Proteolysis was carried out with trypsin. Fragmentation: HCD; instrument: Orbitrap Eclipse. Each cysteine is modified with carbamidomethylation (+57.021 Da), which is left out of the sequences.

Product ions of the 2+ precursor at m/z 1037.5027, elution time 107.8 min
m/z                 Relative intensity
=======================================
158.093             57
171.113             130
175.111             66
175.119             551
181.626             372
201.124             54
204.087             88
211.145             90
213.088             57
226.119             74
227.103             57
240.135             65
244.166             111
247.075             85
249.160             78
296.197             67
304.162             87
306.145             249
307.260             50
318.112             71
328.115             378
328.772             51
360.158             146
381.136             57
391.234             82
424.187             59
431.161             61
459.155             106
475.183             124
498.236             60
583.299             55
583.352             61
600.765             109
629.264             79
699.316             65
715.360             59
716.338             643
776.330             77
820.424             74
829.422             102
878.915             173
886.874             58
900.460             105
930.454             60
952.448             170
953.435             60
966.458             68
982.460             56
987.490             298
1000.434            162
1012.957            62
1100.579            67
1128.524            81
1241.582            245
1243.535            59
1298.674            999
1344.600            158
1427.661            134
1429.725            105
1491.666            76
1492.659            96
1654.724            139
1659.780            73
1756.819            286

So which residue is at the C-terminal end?
R, that is, arginine.

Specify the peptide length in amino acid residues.
Peptide length = 18 residues.

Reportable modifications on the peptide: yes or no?
Negative.

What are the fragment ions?
* 158.093 = y1-NH3
* 171.113 = b2
* 175.119 = y1
* 201.124 = internal-LS
* 211.145 = internal-LP
* 213.088 = internal-PD
* 247.075 = internal-DM
* 304.162 = y2
* 328.115 = internal-PDD
* 360.158 = internal-FPD
* 459.155 = internal-PDDM
* 475.183 = internal-FPDD
* 699.316 = y5-NH3
* 715.360 = y12^2
* 716.338 = y5
* 776.330 = b7
* 829.422 = y6
* 878.915 = y15^2
* 900.460 = y7
* 952.448 = y16^2
* 987.490 = y8
* 1100.579 = y9
* 1298.674 = y11
* 1429.725 = y12
* 1659.780 = y14
* 1756.819 = y15

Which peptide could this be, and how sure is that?
AVFPDDMPTLSALPWEER
P(correct): 0.99
Close rivals: nothing close

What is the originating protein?
Histone-lysine N-methyltransferase 2A (H671_4g12979, A0A061I640), residues 1929 to 1946 (not unique: other genes encoding it, 2).